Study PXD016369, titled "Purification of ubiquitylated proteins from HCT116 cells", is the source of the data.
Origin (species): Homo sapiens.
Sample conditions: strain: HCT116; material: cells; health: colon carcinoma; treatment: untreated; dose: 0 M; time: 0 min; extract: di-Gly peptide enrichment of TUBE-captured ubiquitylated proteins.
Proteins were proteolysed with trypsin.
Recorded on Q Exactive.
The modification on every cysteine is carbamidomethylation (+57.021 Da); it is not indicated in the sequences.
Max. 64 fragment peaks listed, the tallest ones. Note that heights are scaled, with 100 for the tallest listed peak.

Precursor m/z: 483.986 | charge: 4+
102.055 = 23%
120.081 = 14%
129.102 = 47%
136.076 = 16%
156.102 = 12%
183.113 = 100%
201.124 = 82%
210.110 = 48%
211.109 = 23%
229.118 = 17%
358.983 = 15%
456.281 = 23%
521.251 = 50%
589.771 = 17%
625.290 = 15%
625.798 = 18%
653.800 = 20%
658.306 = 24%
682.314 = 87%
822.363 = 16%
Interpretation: EVEVIGGADK(gg)YHSVCR
Chance of being right: 90%
Mods: a diglycine remnant of ubiquitin on K10 | Chemical formula: C81H129N25O28S | Monoisotopic mass: 1931.9160 Da | Bond coverage: 7 of 15 | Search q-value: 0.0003 | From protein: Thymidine kinase, cytosolic (TK1, P04183) | Protein's organism: Homo sapiens | Order taken from the database: E1-V2, E3-I5, D9-Y11, S13-R16
Annotation: 682.31 y11++, 201.12 a2, 521.25 y4, 658.31 y5, 211.11 b2-H2O, 102.06 a1, 653.80 y10++, 589.77 y8++, 229.12 b2, 136.08 imm Y, 625.29 y9++